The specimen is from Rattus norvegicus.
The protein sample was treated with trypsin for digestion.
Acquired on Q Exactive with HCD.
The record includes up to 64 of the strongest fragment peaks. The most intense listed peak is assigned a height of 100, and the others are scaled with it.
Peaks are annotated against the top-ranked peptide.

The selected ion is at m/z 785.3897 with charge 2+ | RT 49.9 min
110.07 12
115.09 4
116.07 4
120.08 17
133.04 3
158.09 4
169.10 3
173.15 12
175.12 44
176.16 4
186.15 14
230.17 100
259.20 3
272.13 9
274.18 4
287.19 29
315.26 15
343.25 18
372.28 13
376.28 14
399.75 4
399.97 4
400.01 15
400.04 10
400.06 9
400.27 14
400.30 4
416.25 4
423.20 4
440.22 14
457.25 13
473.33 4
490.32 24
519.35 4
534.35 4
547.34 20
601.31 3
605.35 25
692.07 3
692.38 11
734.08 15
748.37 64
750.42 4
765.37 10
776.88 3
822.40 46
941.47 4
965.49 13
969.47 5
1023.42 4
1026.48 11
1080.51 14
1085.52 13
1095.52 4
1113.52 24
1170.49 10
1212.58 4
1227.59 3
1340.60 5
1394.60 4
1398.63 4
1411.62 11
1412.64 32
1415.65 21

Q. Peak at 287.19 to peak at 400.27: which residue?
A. Between the peaks lies a gap of 113.08, matching leucine or isoleucine (L/I), for which the residue mass is 113.08.

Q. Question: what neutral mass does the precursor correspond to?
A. The neutral mass is 1568.765 Da, from (m/z − 1.00728) × 2.

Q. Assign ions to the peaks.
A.
175.12 → y1 +R
457.25 → y4 +PAN
601.31 → y6 +GS
748.37 → y7 +F
1023.42 → y9 +C[Carbamidomethyl]D
1170.49 → y10 +F
287.19 → b1 +[TMT6plex]-G
400.27 → b2 +L
547.34 → b3 +F
822.40 → b5 +C[Carbamidomethyl]D
969.47 → b6 +F
1026.48 → b7 +G
1113.52 → b8 +S
158.09 → y1-NH3
272.13 → y2-NH3
440.22 → y4-NH3
423.20 → y8-H2O(2+)
1095.52 → b8-H2O
259.20 → a1
372.28 → a2
519.35 → a3
941.47 → a6
1085.52 → a8
169.10 → internal PA
120.08 → immonium F
133.04 → immonium C(cam)
230.17 → tag ion

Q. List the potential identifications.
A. [TMT6plex]-GLFC[Carbamidomethyl]DFGSPANR
Estimated confidence: 99%